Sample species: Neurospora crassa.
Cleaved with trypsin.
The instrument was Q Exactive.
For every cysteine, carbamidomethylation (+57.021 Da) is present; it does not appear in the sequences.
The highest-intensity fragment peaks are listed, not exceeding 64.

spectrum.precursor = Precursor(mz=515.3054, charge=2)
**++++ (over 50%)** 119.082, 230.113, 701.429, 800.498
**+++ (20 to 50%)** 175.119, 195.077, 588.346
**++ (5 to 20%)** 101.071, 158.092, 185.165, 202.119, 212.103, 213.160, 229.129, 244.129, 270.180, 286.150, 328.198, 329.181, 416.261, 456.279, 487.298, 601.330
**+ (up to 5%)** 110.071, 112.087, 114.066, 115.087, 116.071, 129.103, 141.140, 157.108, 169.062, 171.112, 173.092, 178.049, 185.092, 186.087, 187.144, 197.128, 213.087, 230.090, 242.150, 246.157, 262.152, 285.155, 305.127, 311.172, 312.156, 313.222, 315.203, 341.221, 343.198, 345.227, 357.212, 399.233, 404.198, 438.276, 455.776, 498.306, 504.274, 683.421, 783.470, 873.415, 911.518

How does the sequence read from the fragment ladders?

The precursor at m/z 515.3054, charge 2+, has a neutral mass of 1028.596 Da.

We read the y series from the C-terminus, starting from water plus a proton (19.018):
y1 175.119: +156.101 = R
y2 246.157: +71.038 = A
y3 345.227: +99.070 = V
y4 416.261: +71.034 = A
y5 487.298: +71.037 = A
y6 588.346: +101.048 = T
y7 701.429: +113.083 = L/I
y8 800.498: +99.069 = V
Final y -> MH+: 229.11 = a gap that may be Q + T (this step gives no order)

Reading from the N-terminal end, the b series starts at a proton (1.007):
b2 230.113: +229.106 = a gap that may be Q + T (this step gives no order)
b3 329.181: +99.068 = V

These steps get as far as [gap 229.106]VLTAAVAR, leaving the gaps open. L is written for L/I.

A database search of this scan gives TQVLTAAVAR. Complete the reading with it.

- TQ: calculated 229.106, observed 229.106
Its calculated mass is 1028.598 Da, and the precursor gives 1028.596.

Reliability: near certain
Ion assignments: y1 +R = 175.12, y2 +A = 246.16, y3 +V = 345.23, y4 +A = 416.26, y5 +A = 487.30, y6 +T = 588.35, y7 +L = 701.43, y8 +V = 800.50, b2 +TQ = 230.11, b3 +V = 329.18, y1-18 = 157.11, y1-17 = 158.09, y2-17 = 229.13, y3-17 = 328.20, y4-17 = 399.23, y7-18 = 683.42, y8-17 = 783.47, y9-18^2 = 455.78, b2-18 = 212.10, b2-17 = 213.09, b3-18 = 311.17, b3-17 = 312.16, a2 = 202.12, int. AV = 171.11, int. TA = 173.09, int. VL-28 = 185.17, int. VL = 213.16, int. AAV = 242.15, int. TAA = 244.13, int. TAAV = 343.20, int. LTAA = 357.21, Q immonium = 101.07, R-17 immonium = 112.09